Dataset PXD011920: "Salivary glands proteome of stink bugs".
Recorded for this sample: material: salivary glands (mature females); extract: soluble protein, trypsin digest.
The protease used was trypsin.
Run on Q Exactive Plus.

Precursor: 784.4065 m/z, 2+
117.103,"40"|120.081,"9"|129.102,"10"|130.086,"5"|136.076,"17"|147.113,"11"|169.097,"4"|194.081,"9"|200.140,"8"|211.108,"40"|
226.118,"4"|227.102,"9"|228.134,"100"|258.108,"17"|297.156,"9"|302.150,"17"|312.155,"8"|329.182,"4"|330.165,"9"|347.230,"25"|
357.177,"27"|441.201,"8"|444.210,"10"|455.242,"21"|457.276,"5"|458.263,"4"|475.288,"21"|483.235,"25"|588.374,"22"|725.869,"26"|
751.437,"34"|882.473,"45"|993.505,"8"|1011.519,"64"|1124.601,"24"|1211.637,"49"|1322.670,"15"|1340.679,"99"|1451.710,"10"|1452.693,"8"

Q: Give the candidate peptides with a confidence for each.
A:
  VQESLEM[Oxidation]YLQALK [99%]

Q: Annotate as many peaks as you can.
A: b(2) = 228.13 | y(11) = 1340.68 | y(8) = 1011.52 | y(10) = 1211.64 | y(7) = 882.47 | b(2)-NH3 = 211.11 | b(3) = 357.18 | y(12)-H2O^2 = 725.87 | y(9) = 1124.60 | imm. Y = 136.08 | QE internal = 258.11 | y(11)-H2O = 1322.67 | y(1) = 147.11 | y(12)-NH3 = 1451.71 | b(4) = 444.21 | y(1)-H2O = 129.10 | ESL internal = 330.17 | a(2) = 200.14 | y(8)-H2O = 993.51 | ESL-H2O internal = 312.16 | y(1)-NH3 = 130.09 | a(3) = 329.18

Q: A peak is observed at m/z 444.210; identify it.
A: For m/z 444.210, the assignment is b(4): the first 4 residues (VQES), charge 1+.